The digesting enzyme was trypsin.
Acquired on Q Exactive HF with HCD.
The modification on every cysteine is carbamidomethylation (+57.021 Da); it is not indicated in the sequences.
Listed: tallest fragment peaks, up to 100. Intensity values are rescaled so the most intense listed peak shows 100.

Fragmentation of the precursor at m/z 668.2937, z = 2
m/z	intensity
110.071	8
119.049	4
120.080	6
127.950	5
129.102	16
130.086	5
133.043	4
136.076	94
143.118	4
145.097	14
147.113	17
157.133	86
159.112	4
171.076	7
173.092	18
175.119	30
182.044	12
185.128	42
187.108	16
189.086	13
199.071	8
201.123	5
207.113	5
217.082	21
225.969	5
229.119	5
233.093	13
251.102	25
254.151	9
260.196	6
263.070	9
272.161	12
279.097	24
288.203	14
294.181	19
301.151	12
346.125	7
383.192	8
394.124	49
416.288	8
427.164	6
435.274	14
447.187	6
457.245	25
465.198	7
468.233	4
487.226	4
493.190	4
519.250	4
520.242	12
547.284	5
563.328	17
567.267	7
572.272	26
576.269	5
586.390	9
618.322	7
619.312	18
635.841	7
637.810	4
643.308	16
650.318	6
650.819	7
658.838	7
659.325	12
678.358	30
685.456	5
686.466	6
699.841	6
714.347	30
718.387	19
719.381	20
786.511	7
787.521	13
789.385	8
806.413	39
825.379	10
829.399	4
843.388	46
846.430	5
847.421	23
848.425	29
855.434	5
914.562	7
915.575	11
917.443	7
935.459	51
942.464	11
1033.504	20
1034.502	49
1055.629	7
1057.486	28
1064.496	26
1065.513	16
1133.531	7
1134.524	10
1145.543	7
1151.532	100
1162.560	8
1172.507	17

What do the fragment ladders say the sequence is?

The 2+ precursor at m/z 668.2937 corresponds to a neutral mass of 1334.573 Da.

Series: y; read from: C-terminus; start: water plus a proton (19.018):
y1 147.113: +128.095 = K
y2 294.181: +147.068 = F
y3 457.245: +163.064 = Y
y4 572.272: +115.027 = possibly D
y5 643.308: +71.036 = A
y6 714.347: +71.039 = A
y7 843.388: +129.041 = E
y8 942.464: +99.076 = V
y9 1057.486: +115.022 = D
y10 1172.507: +115.021 = D
Last y ion to MH+: 163.07 = Y

The b ions, taken from the N-terminus, build up from a proton (1.007):
b2 279.097: +278.090 = perhaps D + Y, or F + M, or M + M(+15.99) (order unknown)
b3 394.124: +115.027 = D
b4 493.190: +99.066 = V

These singly charged ions give only part of the sequence: YDDVEAA[115.027 Da]YFK.

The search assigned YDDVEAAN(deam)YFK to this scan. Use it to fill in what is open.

- N(deam): calculated 115.027, observed 115.027
Calculated mass 1334.567 Da; observed 1334.573 Da.

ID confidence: very high, 99%
Peak assignments:
immonium F 120.080
y(1)-H2O 129.102
y(1)-NH3 130.086
immonium Y 136.076
y(1) 147.113
a(2) 251.102
b(2) 279.097
y(2) 294.181
b(3) 394.124
y(3) 457.245
a(4) 465.198
b(4) 493.190
y(9)-H2O++ 520.242
y(4) 572.272
y(5) 643.308
y(6) 714.347
y(7)-H2O 825.379
y(7) 843.388
y(8) 942.464
y(9) 1057.486
y(10) 1172.507